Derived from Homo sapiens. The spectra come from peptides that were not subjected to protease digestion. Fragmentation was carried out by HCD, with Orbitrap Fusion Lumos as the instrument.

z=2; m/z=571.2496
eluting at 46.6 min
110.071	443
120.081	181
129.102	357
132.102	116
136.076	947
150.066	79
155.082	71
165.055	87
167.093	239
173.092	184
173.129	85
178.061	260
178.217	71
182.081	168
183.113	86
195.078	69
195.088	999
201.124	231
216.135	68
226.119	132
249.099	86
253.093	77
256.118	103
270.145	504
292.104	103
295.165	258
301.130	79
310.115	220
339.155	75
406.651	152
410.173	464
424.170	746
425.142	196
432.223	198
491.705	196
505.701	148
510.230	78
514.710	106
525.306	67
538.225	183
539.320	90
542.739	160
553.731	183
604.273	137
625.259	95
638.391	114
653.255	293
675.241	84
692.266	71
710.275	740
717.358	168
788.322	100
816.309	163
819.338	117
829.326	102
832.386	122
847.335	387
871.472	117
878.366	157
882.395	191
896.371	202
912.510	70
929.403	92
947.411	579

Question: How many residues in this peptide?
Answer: The peptide is 10 residues long.

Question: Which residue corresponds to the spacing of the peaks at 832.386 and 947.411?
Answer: The distance between the peaks is 115.025, which fits the residue mass of aspartate (D), 115.027.

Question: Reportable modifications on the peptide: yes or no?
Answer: No, nothing to report.

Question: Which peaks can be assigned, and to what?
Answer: 110.071 = Imm-H, 132.102 = y1, 136.076 = Imm-Y, 167.093 = a2, 195.088 = b2, 253.093 = int. HD, 292.104 = b3-H2O, 295.165 = y2, 301.130 = int. HY, 310.115 = b3, 424.170 = b8++, 425.142 = b4, 432.223 = y3, 505.701 = b9++, 510.230 = a5, 538.225 = b5, 542.739 = y9++, 604.273 = y5, 692.266 = b7-H2O, 710.275 = b7, 717.358 = y6, 819.338 = a8, 829.326 = b8-H2O, 832.386 = y7, 847.335 = b8, 929.403 = y8-H2O, 947.411 = y8

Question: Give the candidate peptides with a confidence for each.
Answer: GHDDLGDHYL
Estimated confidence: 99%

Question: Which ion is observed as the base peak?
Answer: It is b2 at m/z 195.088: the first 2 residues (GH), charge 1+.

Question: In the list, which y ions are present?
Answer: y1, y2, y3, y5, y6, y7, y8 and y9.

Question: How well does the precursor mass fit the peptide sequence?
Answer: m/z (calc) = 571.2491; error = +0.9 ppm.

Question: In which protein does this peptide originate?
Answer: COP9 signalosome complex subunit 1 (GPS1, Q13098), residues 164 to 173.